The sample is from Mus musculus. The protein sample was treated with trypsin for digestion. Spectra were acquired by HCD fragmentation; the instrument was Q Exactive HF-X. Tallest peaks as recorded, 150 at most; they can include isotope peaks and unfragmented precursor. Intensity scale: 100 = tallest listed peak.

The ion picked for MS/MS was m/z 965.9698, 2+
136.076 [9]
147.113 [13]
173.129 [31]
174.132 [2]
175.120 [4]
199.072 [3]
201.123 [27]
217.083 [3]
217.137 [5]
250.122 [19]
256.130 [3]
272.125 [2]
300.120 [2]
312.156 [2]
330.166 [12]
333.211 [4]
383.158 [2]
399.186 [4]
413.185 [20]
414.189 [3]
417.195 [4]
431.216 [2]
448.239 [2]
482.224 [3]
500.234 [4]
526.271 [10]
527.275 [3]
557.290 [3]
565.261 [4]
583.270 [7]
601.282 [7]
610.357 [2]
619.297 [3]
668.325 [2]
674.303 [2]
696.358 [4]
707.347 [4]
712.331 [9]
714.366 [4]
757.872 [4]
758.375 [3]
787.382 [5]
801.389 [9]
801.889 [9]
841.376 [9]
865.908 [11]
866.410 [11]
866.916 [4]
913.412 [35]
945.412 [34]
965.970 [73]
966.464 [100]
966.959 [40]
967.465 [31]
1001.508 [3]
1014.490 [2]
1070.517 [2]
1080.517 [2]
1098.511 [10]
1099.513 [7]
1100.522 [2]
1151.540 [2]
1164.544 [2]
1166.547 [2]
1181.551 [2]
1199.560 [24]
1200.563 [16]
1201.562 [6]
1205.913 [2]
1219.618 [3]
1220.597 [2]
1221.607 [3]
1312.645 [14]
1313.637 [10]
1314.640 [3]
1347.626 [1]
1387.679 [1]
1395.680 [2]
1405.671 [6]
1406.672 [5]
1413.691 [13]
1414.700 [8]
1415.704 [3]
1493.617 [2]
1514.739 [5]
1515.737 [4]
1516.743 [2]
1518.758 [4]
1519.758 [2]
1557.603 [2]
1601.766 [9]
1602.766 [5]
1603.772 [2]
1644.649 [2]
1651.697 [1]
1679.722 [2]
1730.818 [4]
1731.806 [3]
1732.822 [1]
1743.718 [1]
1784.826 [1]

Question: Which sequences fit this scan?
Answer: SLESTTLTEKEGEIYCK (secure)

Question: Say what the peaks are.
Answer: [(147.113, "y1"), (250.122, "y2"), (413.185, "y3"), (526.271, "y4"), (712.331, "y6"), (841.376, "y7"), (1098.511, "y9"), (1199.560, "y10"), (1312.645, "y11"), (1413.691, "y12"), (707.347, "y12++"), (1514.739, "y13"), (757.872, "y13++"), (1601.766, "y14"), (801.389, "y14++"), (1730.818, "y15"), (865.908, "y15++"), (201.123, "b2"), (330.166, "b3"), (417.195, "b4"), (619.297, "b6"), (1219.618, "b11"), (1405.671, "b13"), (1518.758, "b14"), (1784.826, "b16"), (1181.551, "y10-H2O"), (1395.680, "y12-H2O"), (312.156, "b3-H2O"), (399.186, "b4-H2O"), (500.234, "b5-H2O"), (601.282, "b6-H2O"), (714.366, "b7-H2O"), (173.129, "a2"), (965.970, "precursor++"), (199.072, "int ES-H2O"), (217.083, "int ES"), (431.216, "int LEST"), (136.076, "imm Y"), (174.132, "a2 M+1"), (414.189, "y3 M+1"), (527.275, "y4 M+1"), (758.375, "y13++ M+1"), (801.889, "y14++ M+1"), (866.410, "y15++ M+1"), (866.916, "y15++ M+2"), (966.464, "precursor++ M+1"), (966.959, "precursor++ M+2"), (967.465, "precursor++ M+3"), (1099.513, "y9 M+1"), (1100.522, "y9 M+2"), (1200.563, "y10 M+1"), (1201.562, "y10 M+2"), (1406.672, "b13 M+1"), (1414.700, "y12 M+1"), (1415.704, "y12 M+2"), (1515.737, "y13 M+1"), (1516.743, "y13 M+2"), (1519.758, "b14 M+1"), (1602.766, "y14 M+1"), (1603.772, "y14 M+2")]

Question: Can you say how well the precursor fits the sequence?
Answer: m/z (calc) = 965.9693; error = +0.5 ppm.